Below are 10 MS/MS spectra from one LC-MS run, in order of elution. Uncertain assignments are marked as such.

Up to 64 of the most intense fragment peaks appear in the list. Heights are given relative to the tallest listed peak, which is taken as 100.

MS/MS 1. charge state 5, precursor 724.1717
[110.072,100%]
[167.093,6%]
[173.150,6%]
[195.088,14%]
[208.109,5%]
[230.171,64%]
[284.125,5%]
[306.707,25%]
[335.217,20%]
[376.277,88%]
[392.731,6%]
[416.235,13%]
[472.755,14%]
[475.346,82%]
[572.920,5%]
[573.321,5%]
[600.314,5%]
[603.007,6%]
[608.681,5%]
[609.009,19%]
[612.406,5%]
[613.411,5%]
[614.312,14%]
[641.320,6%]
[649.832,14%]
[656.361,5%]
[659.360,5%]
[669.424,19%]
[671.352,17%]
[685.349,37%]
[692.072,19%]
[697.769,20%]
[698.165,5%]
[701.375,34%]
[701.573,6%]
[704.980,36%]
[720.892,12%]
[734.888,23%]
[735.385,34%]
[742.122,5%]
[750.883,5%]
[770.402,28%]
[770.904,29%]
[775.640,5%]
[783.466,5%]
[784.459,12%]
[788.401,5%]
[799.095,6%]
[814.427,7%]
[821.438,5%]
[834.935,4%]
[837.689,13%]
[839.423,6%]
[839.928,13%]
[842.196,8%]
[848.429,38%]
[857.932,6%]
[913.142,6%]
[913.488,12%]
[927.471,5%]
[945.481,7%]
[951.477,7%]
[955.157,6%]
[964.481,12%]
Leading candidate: [TMT6plex]-GEATAERPGEAAVASS[Phospho]PSK[TMT6plex]ANGQENGHVK[TMT6plex] (confidence 90%); alternatively [TMT6plex]-GEATAERPGEAAVAS[Phospho]SPSK[TMT6plex]ANGQENGHVK[TMT6plex] (confidence 5%)
Calculated mass: 3615.8251 Da
Ion assignments, taking the likeliest candidate: imm(H) 110.072 | y1 376.277 | y2 475.346 | intact tag 230.171 | b16-H3PO4++ 848.429 | b12++ 685.349 | b13++ isotope 735.385 | b14++ isotope 770.904 | b14++ 770.402 | y3++ 306.707 | b13++ 734.888 | y4++ 335.217 | y4 669.424 | b11++ 649.832 | b7++ 472.755 | int. GH 195.088 | b10++ 614.312 | b2 416.235 | int. PSK[TMT6plex]ANG 784.459 | int. GH-CO 167.093 | b11-NH3++ 641.320 | b5 659.360 | int. PGE 284.125 | y5 783.466 | b6 788.401 | y13+++ 608.681 | b7-NH3 927.471 | y3 612.406

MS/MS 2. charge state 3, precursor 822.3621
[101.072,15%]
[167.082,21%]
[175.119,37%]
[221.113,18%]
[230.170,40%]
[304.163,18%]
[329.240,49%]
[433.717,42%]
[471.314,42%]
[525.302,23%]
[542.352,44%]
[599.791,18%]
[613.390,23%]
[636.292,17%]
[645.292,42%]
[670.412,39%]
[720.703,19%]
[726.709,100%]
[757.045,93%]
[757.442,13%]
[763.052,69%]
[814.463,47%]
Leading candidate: [TMT6plex]-VAAAAGSGPS[Phospho]PPC[Carbamidomethyl]S[Phospho]PGHDRER (confidence 99%)
Calculated mass: 2464.0559 Da
Ion assignments: b1 329.240 | b8 814.463 | b4 542.352 | y11-H3PO4++ 645.292 | y7++ 433.717 | b3 471.314 | intact tag 230.170 | b6 670.412 | y1 175.119 | b5 613.390 | y2 304.163 | b7 757.442

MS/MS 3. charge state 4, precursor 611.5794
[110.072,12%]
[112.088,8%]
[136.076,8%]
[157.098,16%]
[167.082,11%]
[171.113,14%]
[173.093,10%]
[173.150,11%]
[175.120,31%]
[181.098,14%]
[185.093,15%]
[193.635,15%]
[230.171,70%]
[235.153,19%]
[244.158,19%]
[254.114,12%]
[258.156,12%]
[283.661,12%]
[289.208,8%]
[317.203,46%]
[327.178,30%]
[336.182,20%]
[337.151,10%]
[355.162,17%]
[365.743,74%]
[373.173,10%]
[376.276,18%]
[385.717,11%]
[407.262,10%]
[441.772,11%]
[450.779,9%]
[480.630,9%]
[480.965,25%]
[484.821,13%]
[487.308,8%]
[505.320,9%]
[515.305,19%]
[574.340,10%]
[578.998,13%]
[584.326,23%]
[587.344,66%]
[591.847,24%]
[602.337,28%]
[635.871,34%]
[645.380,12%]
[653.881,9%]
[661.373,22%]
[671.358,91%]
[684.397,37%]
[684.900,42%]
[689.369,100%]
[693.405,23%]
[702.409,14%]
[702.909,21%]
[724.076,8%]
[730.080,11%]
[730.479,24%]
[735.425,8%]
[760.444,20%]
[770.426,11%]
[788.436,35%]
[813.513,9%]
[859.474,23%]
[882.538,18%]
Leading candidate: [TMT6plex]-SPTSSVATPSSTIST[Phospho]PTK[TMT6plex]R (confidence 95%)
Calculated mass: 2442.2773 Da
Ion assignments: b5 689.369 | b5-H2O 671.358 | y4++ 365.743 | intact tag 230.171 | b1 317.203 | b6 788.436 | y1 175.120 | b4 602.337 | y4 730.479 | b4-H2O 584.326 | y11-H3PO4++ 693.405 | b7 859.474 | a5 661.373 | a6 760.444 | b3 515.305 | int. PS-CO 157.098 | int. PS 185.093 | int. VA 171.113 | b6-H2O 770.426 | int. PS-H2O 167.082 | int. AT 173.093 | int. PTSS 373.173 | y5-H3PO4++ 407.262 | a4 574.340 | y5-H3PO4 813.513 | y6-H3PO4++ 450.779 | imm(R-NH3) 112.088 | a1 289.208 | a3 487.308

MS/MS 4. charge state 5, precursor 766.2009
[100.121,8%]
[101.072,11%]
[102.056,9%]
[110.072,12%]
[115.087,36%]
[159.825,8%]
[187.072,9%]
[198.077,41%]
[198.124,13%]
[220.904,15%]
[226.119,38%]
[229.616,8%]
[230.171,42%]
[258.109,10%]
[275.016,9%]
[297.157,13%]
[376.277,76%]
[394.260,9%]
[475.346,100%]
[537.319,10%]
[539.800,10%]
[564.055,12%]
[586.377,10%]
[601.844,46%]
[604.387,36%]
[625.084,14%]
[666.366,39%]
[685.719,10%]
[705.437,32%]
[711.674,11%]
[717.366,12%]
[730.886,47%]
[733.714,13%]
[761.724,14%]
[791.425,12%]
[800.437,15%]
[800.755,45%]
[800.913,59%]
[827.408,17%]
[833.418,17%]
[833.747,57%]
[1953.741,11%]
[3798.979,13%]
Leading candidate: [TMT6plex]-K[TMT6plex]AEGAGTEEEGT[Phospho]PK[TMT6plex]ESEPQAAADATEVK[TMT6plex] (confidence 85%); alternatively [TMT6plex]-K[TMT6plex]AEGAGTEEEGTPK[TMT6plex]ES[Phospho]EPQAAADATEVK[TMT6plex] (confidence 5%)
Calculated mass: 3825.9333 Da
Ion assignments, taking the likeliest candidate: y2 475.346 | y1 376.277 | b12-H3PO4++ 800.913 | b10++ 730.886 | b8++ 601.844 | intact tag 230.171 | b9++ 666.366 | int. PQ 226.119 | y3 604.387 | y4 705.437 | b17+++ 833.418 | int. PK[TMT6plex]ESE 800.437 | int. PQ-CO 198.124 | int. PQA 297.157 | imm(Q) 101.072 | y3-H2O 586.377 | b7++ 537.319 | int. AEG 258.109 | b3++ 394.260 | imm(E) 102.056 | int. EG 187.072

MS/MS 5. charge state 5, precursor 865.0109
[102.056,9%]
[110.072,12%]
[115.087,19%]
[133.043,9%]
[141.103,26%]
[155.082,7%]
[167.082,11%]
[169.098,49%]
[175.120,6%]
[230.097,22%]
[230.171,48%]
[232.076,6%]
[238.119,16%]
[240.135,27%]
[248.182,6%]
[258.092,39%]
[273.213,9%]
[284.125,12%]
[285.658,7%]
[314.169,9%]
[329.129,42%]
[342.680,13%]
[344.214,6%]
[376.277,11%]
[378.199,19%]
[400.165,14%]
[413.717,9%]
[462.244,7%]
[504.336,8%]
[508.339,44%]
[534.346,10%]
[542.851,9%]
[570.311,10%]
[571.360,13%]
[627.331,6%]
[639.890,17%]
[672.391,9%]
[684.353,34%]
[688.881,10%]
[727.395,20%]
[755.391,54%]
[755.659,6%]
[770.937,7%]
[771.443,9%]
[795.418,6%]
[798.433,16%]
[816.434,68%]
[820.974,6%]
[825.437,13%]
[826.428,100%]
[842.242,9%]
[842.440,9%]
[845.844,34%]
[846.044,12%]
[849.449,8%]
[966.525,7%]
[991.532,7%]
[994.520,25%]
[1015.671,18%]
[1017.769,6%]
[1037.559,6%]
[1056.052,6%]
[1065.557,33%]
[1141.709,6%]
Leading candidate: [TMT6plex]-GGPEGGAAPAAPC[Carbamidomethyl]AAGSGPADTEM[Oxidation]EEVFDHGS[Phospho]PGK[TMT6plex]QK[TMT6plex] (confidence 90%)
Calculated mass: 4320.0073 Da
Ion assignments: b8 826.428 | b7 755.391 | intact tag 230.171 | y5++ 508.339 | int. APC[Carbamidomethyl] 329.129 | b6 684.353 | b11 1065.557 | int. AAP 240.135 | b10 994.520 | a7 727.395 | y5 1015.671 | y8-H3PO4++ 639.890 | a8 798.433 | int. FDH 400.165 | y7-H3PO4++ 571.360 | imm(H) 110.072 | int. GPE 284.125 | y1 376.277 | y8++ 688.881 | b4 570.311 | imm(C(cam)) 133.043 | y10-H3PO4++ isotope 771.443 | imm(E) 102.056 | y6-H3PO4++ 542.851 | y2 504.336 | y10-H3PO4++ 770.937 | a10 966.525 | b2 344.214 | a11 1037.559 | y7-H3PO4 1141.709 | b5 627.331

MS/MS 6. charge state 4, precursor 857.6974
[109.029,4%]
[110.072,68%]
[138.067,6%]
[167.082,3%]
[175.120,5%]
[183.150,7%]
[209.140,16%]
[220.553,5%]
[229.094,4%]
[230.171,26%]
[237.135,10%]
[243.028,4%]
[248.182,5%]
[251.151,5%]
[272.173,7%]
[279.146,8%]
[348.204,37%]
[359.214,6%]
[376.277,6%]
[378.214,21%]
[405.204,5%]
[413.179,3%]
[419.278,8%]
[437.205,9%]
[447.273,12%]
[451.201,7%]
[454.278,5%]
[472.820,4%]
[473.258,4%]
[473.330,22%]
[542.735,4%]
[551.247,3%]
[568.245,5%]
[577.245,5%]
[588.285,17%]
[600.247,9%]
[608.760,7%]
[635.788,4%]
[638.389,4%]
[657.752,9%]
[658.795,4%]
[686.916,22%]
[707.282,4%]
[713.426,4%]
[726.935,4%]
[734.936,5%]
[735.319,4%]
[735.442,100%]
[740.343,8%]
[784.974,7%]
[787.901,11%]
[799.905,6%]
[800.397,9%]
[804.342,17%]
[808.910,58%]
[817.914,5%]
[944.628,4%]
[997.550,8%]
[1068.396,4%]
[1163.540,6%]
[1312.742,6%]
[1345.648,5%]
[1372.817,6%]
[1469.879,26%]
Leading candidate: [TMT6plex]-ENDM[Oxidation]S[Phospho]PSNNVVPIHVPPTTENK[TMT6plex]PK[TMT6plex] (confidence 98%)
Calculated mass: 3426.7463 Da
Ion assignments: y9++ 735.442 | imm(H) 110.072 | int. PIH 348.204 | intact tag 230.171 | y9 1469.879 | y2 473.330 | y8++ 686.916 | b5-H3PO4 804.342 | b3 588.285 | int. HV-CO 209.140 | int. VPIH 447.273 | int. HV 237.135 | y10++ 784.974 | b1 359.214 | y1 376.277 | y8 1372.817 | int. IH 251.151 | y9-NH3++ 726.935 | b2 473.258 | y4 944.628 | b7-H2O 1068.396 | int. NN 229.094 | y7++ 638.389 | y4++ 472.820 | b4 735.319 | int. PSNN 413.179

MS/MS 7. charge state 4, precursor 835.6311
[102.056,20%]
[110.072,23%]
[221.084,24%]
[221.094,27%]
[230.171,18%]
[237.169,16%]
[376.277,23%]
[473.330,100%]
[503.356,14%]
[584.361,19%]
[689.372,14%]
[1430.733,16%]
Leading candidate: [TMT6plex]-ETQTPLATHQS[Phospho]EEDEEDEEMVEPK[TMT6plex] (confidence 30%); alternatively [TMT6plex]-ETQTPLAT[Phospho]HQSEEDEEDEEMVEPK[TMT6plex] (confidence 20%); alternatively [TMT6plex]-ETQT[Phospho]PLATHQSEEDEEDEEMVEPK[TMT6plex] (confidence 5%)
Ion assignments, taking the likeliest candidate: y2 473.330 | y1 376.277 | imm(H) 110.072 | imm(E) 102.056 | y3-H2O 584.361 | intact tag 230.171 | y2++ 237.169 | b4 689.372

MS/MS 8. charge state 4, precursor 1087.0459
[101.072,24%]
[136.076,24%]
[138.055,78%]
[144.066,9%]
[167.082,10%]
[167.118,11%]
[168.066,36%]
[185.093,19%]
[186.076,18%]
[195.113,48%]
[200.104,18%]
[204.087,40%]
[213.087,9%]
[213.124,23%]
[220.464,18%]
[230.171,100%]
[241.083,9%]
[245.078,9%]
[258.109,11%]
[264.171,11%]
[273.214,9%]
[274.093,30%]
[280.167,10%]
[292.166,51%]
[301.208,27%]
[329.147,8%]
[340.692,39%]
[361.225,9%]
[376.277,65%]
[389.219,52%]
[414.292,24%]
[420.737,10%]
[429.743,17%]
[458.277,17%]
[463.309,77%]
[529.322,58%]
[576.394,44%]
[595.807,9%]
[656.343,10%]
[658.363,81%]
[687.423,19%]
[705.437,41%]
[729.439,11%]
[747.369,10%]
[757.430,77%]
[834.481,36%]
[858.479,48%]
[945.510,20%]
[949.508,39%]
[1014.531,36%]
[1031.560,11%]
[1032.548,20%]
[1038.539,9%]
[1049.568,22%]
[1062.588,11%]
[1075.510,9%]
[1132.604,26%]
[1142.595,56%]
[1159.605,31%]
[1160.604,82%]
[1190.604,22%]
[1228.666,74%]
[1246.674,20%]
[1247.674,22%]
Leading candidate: [TMT6plex]-ALDEVTSSQPPPPPPPPPPTQEAQETT[Phospho]PSLDEELSK[TMT6plex] (confidence 50%); alternatively [TMT6plex]-ALDEVTSSQPPPPPPPPPPTQEAQET[Phospho]TPSLDEELSK[TMT6plex] (confidence 15%); alternatively [TMT6plex]-ALDEVTSSQPPPPPPPPPPTQEAQETTPS[Phospho]LDEELSK[TMT6plex] (confidence 10%); alternatively [TMT6plex]-ALDEVTSSQPPPPPPPPPPT[Phospho]QEAQETTPSLDEELSK[TMT6plex] (confidence 10%)
Ion assignments, taking the likeliest candidate: intact tag 230.171 | b9 1160.604 | b4 658.363 | b5 757.430 | y2 463.309 | y9-H2O 1228.666 | y1 376.277 | b3 529.322 | b9-H2O 1142.595 | int. PPPP 389.219 | int. PPP 292.166 | b6 858.479 | int. PP 195.113 | y3 576.394 | y4 705.437 | y6 949.508 | b8-H2O 1014.531 | y5 834.481 | b1 301.208 | y8-NH3 1132.604 | imm(Q) 101.072 | b2 414.292 | y9 isotope 1247.674 | b8 1032.548 | b7 945.510 | y9 1246.674 | int. PS 185.093 | y4-H2O 687.423 | int. AQ 200.104 | int. PP-CO 167.118 | int. QE 258.109 | y7 1062.588 | a5 729.439 | int. PS-H2O 167.082 | int. DE 245.078 | a1 273.214 | int. QEA 329.147

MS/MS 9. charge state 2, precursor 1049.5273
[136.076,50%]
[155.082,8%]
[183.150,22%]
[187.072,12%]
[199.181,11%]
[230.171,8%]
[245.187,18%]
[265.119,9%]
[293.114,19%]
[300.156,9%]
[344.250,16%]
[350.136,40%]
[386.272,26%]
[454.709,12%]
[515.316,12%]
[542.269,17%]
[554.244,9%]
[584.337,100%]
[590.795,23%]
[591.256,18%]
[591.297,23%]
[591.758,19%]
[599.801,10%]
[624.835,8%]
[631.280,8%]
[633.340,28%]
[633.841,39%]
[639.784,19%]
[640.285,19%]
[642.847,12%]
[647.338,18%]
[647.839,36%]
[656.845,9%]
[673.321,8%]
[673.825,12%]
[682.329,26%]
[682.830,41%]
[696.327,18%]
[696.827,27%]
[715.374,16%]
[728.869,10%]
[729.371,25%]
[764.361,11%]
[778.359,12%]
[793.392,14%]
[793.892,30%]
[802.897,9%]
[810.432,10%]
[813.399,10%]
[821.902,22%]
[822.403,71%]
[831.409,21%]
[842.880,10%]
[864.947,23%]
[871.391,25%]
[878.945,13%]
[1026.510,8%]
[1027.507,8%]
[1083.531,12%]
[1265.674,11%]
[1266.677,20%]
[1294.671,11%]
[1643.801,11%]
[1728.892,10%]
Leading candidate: [TMT6plex]-RES[Phospho]PESEGPIYEGLIL (confidence 99%)
Calculated mass: 2097.0234 Da
Ion assignments: b3-H3PO4 584.337 | imm(Y) 136.076 | int. YEG 350.136 | b10++ isotope 696.827 | b1 386.272 | b9-H3PO4++ isotope 591.297 | b9-H3PO4++ 590.795 | b13-H3PO4++ 821.902 | b8++ isotope 591.758 | b9++ isotope 640.285 | b9++ 639.784 | b10++ 696.327 | b10-H3PO4++ 647.338 | b8++ 591.256 | y2 245.187 | b8-H3PO4++ 542.269 | b12-H3PO4++ 793.392 | b8-H3PO4 1083.531 | b2 515.316 | b5-H3PO4 810.432 | b11-H3PO4++ 728.869 | int. EGL 300.156 | b7-H3PO4 isotope 1027.507 | b7-H3PO4 1026.510 | intact tag 230.171

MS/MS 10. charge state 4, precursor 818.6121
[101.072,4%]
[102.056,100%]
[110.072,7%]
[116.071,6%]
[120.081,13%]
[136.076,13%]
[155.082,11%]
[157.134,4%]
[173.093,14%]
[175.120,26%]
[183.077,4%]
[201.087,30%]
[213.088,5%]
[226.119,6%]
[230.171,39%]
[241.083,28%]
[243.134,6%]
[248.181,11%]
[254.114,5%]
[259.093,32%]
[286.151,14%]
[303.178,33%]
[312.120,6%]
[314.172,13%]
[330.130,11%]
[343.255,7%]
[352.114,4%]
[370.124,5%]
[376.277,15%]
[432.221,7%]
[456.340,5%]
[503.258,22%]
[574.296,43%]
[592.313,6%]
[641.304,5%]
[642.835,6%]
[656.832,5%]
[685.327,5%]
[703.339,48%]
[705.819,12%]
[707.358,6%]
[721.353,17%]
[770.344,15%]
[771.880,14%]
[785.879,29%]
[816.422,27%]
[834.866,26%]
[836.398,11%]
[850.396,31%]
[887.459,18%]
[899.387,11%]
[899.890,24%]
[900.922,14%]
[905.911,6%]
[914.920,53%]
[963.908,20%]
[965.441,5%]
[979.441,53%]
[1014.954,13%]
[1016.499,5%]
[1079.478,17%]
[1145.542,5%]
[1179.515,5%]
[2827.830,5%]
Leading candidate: [TMT6plex]-ILS[Phospho]DREEEEEEEEEAEEALEAAEQR (confidence 99%)
Calculated mass: 3270.4140 Da
Ion assignments: imm(E) 102.056 | b14-H3PO4++ 979.441 | b13-H3PO4++ 914.920 | y6 703.339 | y5 574.296 | intact tag 230.171 | y2 303.178 | int. EE 259.093 | b12-H3PO4++ 850.396 | int. EA 201.087 | b11-H3PO4++ 785.879 | int. EE-H2O 241.083 | y7 816.422 | b11++ 834.866 | y1 175.120 | y4 503.258 | b13++ 963.908 | y8 887.459 | b16-H3PO4++ 1079.478 | b10-H3PO4++ 721.353 | b10++ 770.344 | int. EA-CO 173.093 | y2-NH3 286.151 | b15-H3PO4++ 1014.954 | int. EAL 314.172 | b9++ 705.819 | int. EEA 330.130 | b12++ 899.387 | y3 432.221 | b1 343.255 | int. LE 243.134 | int. EEA-H2O 312.120 | b8-H3PO4++ 592.313 | b8++ 641.304 | b9-H3PO4++ 656.832 | y10 1145.542 | y9 1016.499 | b2 456.340 | y6-H2O 685.327 | b18-H3PO4++ 1179.515 | int. EA-H2O 183.077 | imm(Q) 101.072

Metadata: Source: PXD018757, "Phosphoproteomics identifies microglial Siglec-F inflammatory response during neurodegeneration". The biological source of the sample is Mus musculus. The sample: method: TMT labelled, phosphopeptide enrichment, LC-MS/MS. Protein digestion was performed with trypsin. The method of fragmentation was HCD.